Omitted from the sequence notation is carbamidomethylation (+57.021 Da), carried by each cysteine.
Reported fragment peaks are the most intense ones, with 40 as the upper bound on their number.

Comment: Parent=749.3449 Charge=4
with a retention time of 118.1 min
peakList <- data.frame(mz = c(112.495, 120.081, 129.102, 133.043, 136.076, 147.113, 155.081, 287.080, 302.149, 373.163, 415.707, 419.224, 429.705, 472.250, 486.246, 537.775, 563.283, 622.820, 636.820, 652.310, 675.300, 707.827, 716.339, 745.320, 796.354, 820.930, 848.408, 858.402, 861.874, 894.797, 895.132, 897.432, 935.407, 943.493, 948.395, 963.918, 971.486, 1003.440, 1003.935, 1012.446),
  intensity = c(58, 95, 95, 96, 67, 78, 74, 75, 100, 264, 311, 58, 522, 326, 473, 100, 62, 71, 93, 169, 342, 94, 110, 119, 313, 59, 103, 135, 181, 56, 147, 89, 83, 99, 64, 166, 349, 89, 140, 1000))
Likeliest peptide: GSCFHRIIPGFMCQGGDFTRHNGTGGK (very strong)
Mods: only the fixed ones
Monoisotopic mass: 2993.3596 Da
Mass error: -3.0 ppm
Matched intensity: 83%
Backbone bonds with an ion: 14 of 26
From protein: Peptidyl-prolyl cis-trans isomerase A (PPIA, P62937)
Precursor neutral mass: 2993.350 Da
Annotated peaks:
* 120.081 = imm(F)
* 129.102 = y1-H2O
* 133.043 = imm(C(cam))
* 147.113 = y1
* 155.081 = internal PG
* 287.080 = b3-H2O
* 302.149 = internal PGF
* 373.163 = b6²⁺
* 419.224 = y5
* 429.705 = b7²⁺
* 486.246 = b8²⁺
* 537.775 = y10²⁺
* 563.283 = b10²⁺
* 636.820 = b11²⁺
* 652.310 = y13²⁺
* 675.300 = y19³⁺
* 707.827 = y14-NH3²⁺
* 716.339 = y14²⁺
* 745.320 = b6
* 796.354 = y15²⁺
* 848.408 = y23³⁺
* 858.402 = b7
* 861.874 = y16²⁺
* 897.432 = y24³⁺
* 935.407 = y17²⁺
* 943.493 = a8
* 963.918 = y18²⁺
* 971.486 = b8
* 1003.440 = y19-H2O²⁺
* 1003.935 = y19-NH3²⁺
* 1012.446 = y19²⁺

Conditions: The sample was prepared from Homo sapiens. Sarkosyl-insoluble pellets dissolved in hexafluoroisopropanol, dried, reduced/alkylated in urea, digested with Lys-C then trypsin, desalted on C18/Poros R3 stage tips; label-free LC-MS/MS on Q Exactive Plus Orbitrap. Experimental condition: material: brain; extract: sarkosyl-insoluble fraction; method: label-free LC-MS/MS, Q Exactive Plus. The proteins had been digested by trypsin. For these spectra the fragmentation method was HCD.